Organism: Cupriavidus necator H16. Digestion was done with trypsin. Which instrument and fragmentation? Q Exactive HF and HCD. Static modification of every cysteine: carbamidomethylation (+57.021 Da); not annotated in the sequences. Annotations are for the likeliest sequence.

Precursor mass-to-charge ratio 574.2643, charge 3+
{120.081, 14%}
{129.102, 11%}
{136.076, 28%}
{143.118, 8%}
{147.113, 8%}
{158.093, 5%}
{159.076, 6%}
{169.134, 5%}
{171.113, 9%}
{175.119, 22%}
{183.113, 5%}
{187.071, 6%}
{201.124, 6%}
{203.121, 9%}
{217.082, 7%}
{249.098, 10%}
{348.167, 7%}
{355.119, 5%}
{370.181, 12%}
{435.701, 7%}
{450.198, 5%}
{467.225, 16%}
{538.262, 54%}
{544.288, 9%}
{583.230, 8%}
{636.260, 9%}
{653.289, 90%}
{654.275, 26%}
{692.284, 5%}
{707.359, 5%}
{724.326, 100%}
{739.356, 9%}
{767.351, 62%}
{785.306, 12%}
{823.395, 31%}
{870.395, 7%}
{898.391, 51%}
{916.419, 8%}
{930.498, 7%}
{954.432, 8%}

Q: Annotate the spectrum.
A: y6 = 724.33, y5 = 653.29, b7 = 767.35, y4 = 538.26, b8 = 898.39, y7 = 823.40, imm(Y) = 136.08, y1 = 175.12, y3 = 467.23, internal VA = 171.11, b6-H2O = 636.26, a7 = 739.36, internal VA-CO = 143.12, y8 = 954.43, b5 = 583.23, a8 = 870.40, internal DA = 187.07, internal DA-CO = 159.08, y1-NH3 = 158.09, b3 = 355.12

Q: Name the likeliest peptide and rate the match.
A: GCHLDALMVAN[+0.9840]AYER (99%)

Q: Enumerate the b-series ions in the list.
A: b3, b5, b7 and b8.

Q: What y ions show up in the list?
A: y1, y3, y4, y5, y6, y7 and y8.

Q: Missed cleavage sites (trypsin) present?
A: None present.